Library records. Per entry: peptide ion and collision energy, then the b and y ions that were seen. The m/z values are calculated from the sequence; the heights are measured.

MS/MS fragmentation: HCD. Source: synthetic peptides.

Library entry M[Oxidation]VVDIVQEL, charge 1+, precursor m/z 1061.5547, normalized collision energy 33
132.10 / 4 = y1
247.11 / 54 = b2
346.18 / 52 = b3
389.20 / 4 = y3
461.21 / 100 = b4
488.27 / 1 = y4
574.29 / 39 = b5
673.36 / 8 = b6
801.42 / 1 = b7
930.46 / 2 = b8

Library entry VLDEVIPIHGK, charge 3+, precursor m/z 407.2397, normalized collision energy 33
147.11 / 4 = y1
171.10 / 1 = y3^2
204.13 / 10 = y2
213.16 / 17 = b2
276.17 / 21 = y5^2
328.19 / 13 = b3
332.71 / 2 = y6^2
341.19 / 64 = y3
446.77 / 1 = y8^2
454.28 / 10 = y4
457.23 / 27 = b4
504.28 / 1 = y9^2
551.33 / 100 = y5
556.30 / 4 = b5
664.41 / 20 = y6
669.38 / 1 = b6
763.48 / 7 = y7
892.53 / 2 = y8
1007.55 / 2 = y9

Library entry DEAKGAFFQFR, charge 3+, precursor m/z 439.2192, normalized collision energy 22
161.60 / 1 = y2^2
175.12 / 5 = y1
225.63 / 5 = y3^2
245.08 / 28 = b2
286.64 / 2 = b6^2
299.16 / 29 = y4^2
316.11 / 3 = b3
322.19 / 47 = y2
360.17 / 5 = b7^2
372.70 / 8 = y5^2
433.71 / 3 = b8^2
444.21 / 1 = b4
450.25 / 100 = y3
497.74 / 1 = b9^2
500.77 / 9 = y8^2
536.29 / 92 = y9^2
572.27 / 34 = b6
597.31 / 62 = y4
600.81 / 6 = y10^2
719.34 / 62 = b7
744.38 / 7 = y5
815.42 / 1 = y6
866.40 / 7 = b8
872.44 / 12 = y7

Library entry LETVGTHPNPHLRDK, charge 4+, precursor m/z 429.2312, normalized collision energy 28
147.11 / 4 = y1
243.13 / 23 = b2
326.18 / 2 = y8^3
334.70 / 1 = y5^2
344.18 / 2 = b3
371.87 / 4 = y9^3
383.22 / 9 = y6^2
395.20 / 3 = b11^3
405.55 / 2 = y10^3
418.24 / 2 = y3
424.56 / 21 = y11^3
440.24 / 2 = y7^2
457.58 / 17 = y12^3
488.77 / 33 = y8^2
491.26 / 27 = y13^3
523.27 / 4 = b14^3
531.32 / 7 = y4
534.28 / 4 = y14^3
557.30 / 17 = y9^2
607.82 / 5 = y10^2
636.33 / 100 = y11^2
668.38 / 2 = y5
685.87 / 22 = y12^2
736.39 / 3 = y13^2
765.44 / 9 = y6
879.48 / 2 = y7
976.53 / 14 = y8